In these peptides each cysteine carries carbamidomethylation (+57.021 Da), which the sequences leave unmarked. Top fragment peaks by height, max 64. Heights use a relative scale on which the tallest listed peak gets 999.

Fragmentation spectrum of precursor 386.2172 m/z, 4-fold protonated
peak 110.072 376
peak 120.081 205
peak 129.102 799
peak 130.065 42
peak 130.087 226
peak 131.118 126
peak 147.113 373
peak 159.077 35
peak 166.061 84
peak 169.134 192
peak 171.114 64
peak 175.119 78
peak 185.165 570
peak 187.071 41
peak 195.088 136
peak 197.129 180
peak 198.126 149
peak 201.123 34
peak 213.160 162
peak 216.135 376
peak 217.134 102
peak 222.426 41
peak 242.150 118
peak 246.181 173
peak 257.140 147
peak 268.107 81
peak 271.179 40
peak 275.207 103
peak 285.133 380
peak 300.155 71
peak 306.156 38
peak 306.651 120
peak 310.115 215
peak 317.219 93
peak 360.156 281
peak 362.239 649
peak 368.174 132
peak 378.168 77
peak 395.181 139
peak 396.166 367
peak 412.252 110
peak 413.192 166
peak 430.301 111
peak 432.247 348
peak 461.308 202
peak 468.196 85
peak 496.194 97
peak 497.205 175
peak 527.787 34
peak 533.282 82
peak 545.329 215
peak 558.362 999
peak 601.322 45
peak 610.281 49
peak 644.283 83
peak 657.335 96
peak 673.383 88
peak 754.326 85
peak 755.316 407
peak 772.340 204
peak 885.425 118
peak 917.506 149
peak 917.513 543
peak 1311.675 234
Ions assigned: 147.113 [y1 +K], 275.207 [y2 +K], 362.239 [y3 +S], 461.308 [y4 +V], 558.362 [y5 +P], 673.383 [y6 +D], 917.506 [y8 +PF], 527.787 [y9++ +H], 601.322 [y10++ +F], 213.160 [b2 +VL], 129.102 [y1-H2O], 130.087 [y1-NH3], 1311.675 [y11-H2O], 185.165 [a2], 360.156 [int. PFD], 412.252 [int. PVSK], 413.192 [int. QFH], 110.072 [H immonium], 120.081 [F immonium]
Best hit: VLQFHPFDPVSKK, probability 0.99
PTMs: none | Elemental formula: C74H112N18O18 | Precursor mass error: -0.3 ppm | Explained intensity: 47% | Protein: Plasma membrane ATPase (SMACR_02399, A0A8S8ZI81) | Species: Sordaria macrospora | Observed mass: 1540.840 Da | Order taken from the database: V1-L2, P6-F7

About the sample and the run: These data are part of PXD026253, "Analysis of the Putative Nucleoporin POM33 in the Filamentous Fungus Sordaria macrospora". Biological source: Sordaria macrospora. The sample: material: mycelium; medium: biomalt maize medium (BMM), liquid; time: 3 days growth; extract: anti-TagRFP-T pulldown, in-gel tryptic digest. For digestion, trypsin was used. Instrument | Q Exactive HF. Note that fragments of known charge are reported as if singly charged.